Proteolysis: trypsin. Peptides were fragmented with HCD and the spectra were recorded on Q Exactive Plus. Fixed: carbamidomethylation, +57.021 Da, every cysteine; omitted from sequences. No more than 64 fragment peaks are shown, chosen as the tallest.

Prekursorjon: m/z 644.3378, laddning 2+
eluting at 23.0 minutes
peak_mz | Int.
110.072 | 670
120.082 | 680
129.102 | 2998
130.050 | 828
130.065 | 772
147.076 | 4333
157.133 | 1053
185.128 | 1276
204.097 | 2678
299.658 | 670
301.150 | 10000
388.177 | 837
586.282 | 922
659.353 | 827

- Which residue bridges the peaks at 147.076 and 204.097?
  The spacing of 57.021 matches glycine (G), whose residue mass is 57.021.

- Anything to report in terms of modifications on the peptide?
  No, none to report.

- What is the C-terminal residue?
  Q = glutamine.

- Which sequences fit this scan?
  #1 ALKQFNPTSPGQ [confident]

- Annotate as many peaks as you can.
  301.15	y3
147.08	y1
204.10	y2
185.13	b2
157.13	a2
586.28	y6
130.05	y1-NH3
120.08	imm. F

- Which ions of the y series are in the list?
  y1, y2, y3 and y6.